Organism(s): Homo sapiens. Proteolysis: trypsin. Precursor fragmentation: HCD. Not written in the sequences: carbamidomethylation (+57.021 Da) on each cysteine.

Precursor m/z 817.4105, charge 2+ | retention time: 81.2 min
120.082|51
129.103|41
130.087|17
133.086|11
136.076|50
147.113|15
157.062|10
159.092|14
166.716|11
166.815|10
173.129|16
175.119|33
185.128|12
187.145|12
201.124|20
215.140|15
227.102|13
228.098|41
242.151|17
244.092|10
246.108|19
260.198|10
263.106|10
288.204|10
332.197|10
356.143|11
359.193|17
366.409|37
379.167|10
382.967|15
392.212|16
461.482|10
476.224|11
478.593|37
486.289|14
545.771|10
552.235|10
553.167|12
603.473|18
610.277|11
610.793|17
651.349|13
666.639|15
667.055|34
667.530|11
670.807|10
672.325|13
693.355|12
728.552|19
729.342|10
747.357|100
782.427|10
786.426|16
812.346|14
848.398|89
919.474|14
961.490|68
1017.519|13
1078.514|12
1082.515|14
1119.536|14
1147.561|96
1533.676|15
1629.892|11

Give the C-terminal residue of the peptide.
The residue is lysine (K).

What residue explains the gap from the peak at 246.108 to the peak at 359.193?
Between the peaks lies a gap of 113.085, matching leucine or isoleucine (L/I), for which the residue mass is 113.084.

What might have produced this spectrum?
{"SSALQWLTPEQ[Deamidated]TSGK": "99%"}

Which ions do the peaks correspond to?
147.113 y1; 392.212 y4; 747.357 y7; 848.398 y8; 961.490 y9; 1147.561 y10; 246.108 b3; 359.193 b4; 786.426 b7; 129.103 y1-H2O; 130.087 y1-NH3; 729.342 y7-H2O; 157.062 b2-H2O; 228.098 b3-H2O; 356.143 internal PEQ[Deamidated]; 159.092 imm W

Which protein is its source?
Leukotriene A-4 hydrolase (LTA4H, P09960), residues 113 to 127.